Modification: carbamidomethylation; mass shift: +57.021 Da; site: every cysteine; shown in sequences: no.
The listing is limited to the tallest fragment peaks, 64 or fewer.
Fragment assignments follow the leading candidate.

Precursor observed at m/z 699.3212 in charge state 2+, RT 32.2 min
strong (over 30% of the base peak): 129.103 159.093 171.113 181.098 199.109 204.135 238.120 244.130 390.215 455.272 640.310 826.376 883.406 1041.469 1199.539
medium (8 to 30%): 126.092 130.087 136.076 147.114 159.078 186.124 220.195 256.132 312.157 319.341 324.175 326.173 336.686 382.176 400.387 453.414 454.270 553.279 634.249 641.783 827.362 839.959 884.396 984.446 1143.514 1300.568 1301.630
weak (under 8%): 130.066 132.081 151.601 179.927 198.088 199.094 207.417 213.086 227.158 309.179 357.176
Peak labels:
147.114: y_1
204.135: y_2
390.215: y_3
553.279: y_4
640.310: y_5
826.376: y_7
883.406: y_8
984.446: y_9
1041.469: y_10
1199.539: y_12
199.109: b_2
256.132: b_3
357.176: b_4
129.103: y_1-H2O
130.087: y_1-NH3
186.124: y_2-H2O
181.098: b_2-H2O
238.120: b_3-H2O
827.362: b_10-H2O
171.113: a_2
159.078: int(TG)
136.076: immonium Y
159.093: immonium W
Top hit: PTGTGTGGESYWGK
Est. probability: 0.99
Alternatives: none in contention
Modifications: none
Error: +1.4 ppm
Share of listed intensity explained: 72%
Source protein: RING-type E3 ubiquitin-protein ligase PPIL2 (PPIL2, Q13356)
Position in protein: 335-348
Species: Homo sapiens
Order not shown by the fragments: P1-T2, G8-E9

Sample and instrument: Sample from Homo sapiens. Method used for fragmentation: HCD.